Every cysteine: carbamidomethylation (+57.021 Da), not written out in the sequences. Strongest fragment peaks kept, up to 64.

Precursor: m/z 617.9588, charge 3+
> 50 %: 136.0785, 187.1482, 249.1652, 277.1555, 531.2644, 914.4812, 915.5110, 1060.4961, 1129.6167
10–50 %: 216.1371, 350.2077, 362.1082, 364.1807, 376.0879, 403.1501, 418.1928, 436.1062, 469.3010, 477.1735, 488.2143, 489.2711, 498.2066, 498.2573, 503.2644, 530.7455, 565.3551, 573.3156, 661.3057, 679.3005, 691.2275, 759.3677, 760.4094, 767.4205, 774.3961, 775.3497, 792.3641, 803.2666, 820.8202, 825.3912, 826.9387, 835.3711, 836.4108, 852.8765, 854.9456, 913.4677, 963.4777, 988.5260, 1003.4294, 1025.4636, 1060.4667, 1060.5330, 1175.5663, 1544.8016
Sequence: IYSAEDLPQM[+15.9949]DPDTLK
Match confidence: 0.90
Mods: oxidation on M10
Molecular formula: C80H126N18O30S
Bond coverage: 5 of 15
Species: Opisthorchis viverrini
Precursor neutral mass: 1850.855 Da
Ions assigned: 1060.50 is y(9), 277.16 is b(2), 573.32 is y(5), 530.75 is y(9)(2+), 835.37 is y(7), 792.36 is b(7), 418.19 is y(7)(2+), 364.18 is b(3)

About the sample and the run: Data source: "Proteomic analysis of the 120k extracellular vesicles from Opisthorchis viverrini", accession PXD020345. Biological source: Opisthorchis viverrini. The sample: material: 120k extracellular vesicles from adult worm excretory/secretory products; medium: RPMI 1640 with 1% glucose; fraction: gel slice 2. The proteins were cleaved with trypsin. The instrument in this experiment was TripleTOF 6600.